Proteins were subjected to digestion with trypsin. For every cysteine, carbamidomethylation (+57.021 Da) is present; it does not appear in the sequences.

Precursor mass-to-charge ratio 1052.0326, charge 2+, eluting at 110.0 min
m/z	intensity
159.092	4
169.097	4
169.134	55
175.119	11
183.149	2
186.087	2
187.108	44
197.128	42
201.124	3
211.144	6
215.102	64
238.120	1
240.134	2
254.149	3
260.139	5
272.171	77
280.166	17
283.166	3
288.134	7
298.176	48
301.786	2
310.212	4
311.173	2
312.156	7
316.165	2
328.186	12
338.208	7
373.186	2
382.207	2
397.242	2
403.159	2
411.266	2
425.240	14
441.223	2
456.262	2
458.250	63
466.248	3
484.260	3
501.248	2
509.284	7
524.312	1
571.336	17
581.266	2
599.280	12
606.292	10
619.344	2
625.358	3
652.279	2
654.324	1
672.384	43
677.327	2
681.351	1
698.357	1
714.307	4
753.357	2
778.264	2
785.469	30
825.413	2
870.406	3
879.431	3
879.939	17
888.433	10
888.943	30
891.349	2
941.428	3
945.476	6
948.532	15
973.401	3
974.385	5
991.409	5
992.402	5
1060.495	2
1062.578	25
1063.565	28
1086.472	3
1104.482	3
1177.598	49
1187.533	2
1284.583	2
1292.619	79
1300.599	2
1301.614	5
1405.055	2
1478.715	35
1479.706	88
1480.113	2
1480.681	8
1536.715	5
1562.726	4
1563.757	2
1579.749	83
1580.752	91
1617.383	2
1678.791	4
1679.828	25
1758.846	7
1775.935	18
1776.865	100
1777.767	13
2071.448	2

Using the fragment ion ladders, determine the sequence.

Taking the precursor at m/z 1052.0326 with its charge of 2+, we get a neutral mass of 2102.051 Da.

y series, C-terminal residue first, counted from water plus a proton (19.018):
y1 175.119: +156.101 = R
y2 272.171: +97.052 = P
y3 458.250: +186.079 = W
y4 571.336: +113.086 = L/I
y5 672.384: +101.048 = T
y6 785.469: +113.085 = L/I
y7 948.532: +163.063 = Y
y8 1062.578: +114.046 = N
y9 1177.598: +115.020 = D
y10 1292.619: +115.021 = D
y11 1478.715: +186.096 = W
y12 1579.749: +101.034 = T
Delta (MH+ - last y): 523.31 = an unresolved gap

Beginning at a proton (1.007), read the b ions from the N-terminus:
b2 215.102: +214.095 = tentatively D + V, order unknown
b3 328.186: +113.084 = L/I
b4 425.240: +97.054 = P
b5 524.312: +99.072 = V
b6 625.358: +101.046 = T

Together the steps give [214.095]LPVTWDDNYLTLWPR, with each open stretch written as its mass. Leu and Ile weigh the same, so both are written L.

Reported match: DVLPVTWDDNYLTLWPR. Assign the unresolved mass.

214.095 = DV (calculated 214.095)
Whole peptide: calculated 2102.047 Da, measured 2102.051.

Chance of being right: 0.99
Matched peaks: 175.119 -> y1, 272.171 -> y2, 458.250 -> y3, 571.336 -> y4, 672.384 -> y5, 785.469 -> y6, 948.532 -> y7, 1062.578 -> y8, 1177.598 -> y9, 1292.619 -> y10, 1478.715 -> y11, 1579.749 -> y12, 888.433 -> y14++, 215.102 -> b2, 328.186 -> b3, 425.240 -> b4, 524.312 -> b5, 625.358 -> b6, 441.223 -> y3-NH3, 1562.726 -> y12-NH3, 1758.846 -> y14-NH3, 879.431 -> y14-H2O++, 879.939 -> y14-NH3++, 1300.599 -> b11-H2O, 187.108 -> a2, 397.242 -> a4, 169.134 -> internal PV-CO, 183.149 -> internal LP-CO, 197.128 -> internal PV, 201.124 -> internal VT, 211.144 -> internal LP, 260.139 -> internal TW-CO, 280.166 -> internal PVT-H2O, 288.134 -> internal TW, 298.176 -> internal PVT, 310.212 -> internal VLP, 403.159 -> internal TWD, 599.280 -> internal PVTWD, 714.307 -> internal PVTWDD, 159.092 -> immonium W, 1580.752 -> y12 13C